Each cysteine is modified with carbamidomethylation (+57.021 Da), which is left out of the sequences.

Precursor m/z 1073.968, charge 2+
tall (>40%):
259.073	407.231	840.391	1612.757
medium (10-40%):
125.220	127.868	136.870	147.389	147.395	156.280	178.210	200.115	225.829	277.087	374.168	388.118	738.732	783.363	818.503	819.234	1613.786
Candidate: EM[Oxidation]EEPFEASQIGSSAMPYK [very likely]
Mods: oxidation on M2
Molecular formula: C92H139N21O34S2
Calculated monoisotopic mass: 2145.9235 Da
Explained intensity: 61%
Cleavages seen: 5 of 18
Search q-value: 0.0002
Observed mass: 2145.921 Da
Order not shown by the fragments: E1-M2, P5-I11, S13-M16, P17-K19
Peak annotations: 259.073 -> b2-H2O+ | 277.087 -> b2+ | 374.168 -> int EPF | 388.118 -> b3-H2O+ | 407.231 -> y3+ | 783.363 -> y7+ | 840.391 -> y8+ | 1612.757 -> y15+

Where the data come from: The study's record names Spodoptera frugiperda and Trichoplusia ni. Sample details: strain: High Five; material: cells; extract: tryptic peptides, high pH reversed-phase prefractionated; method: MaxQuant Andromeda peak list, HCD FTMS. Protease for the digest: trypsin. Note that fragments of known charge are reported as if singly charged.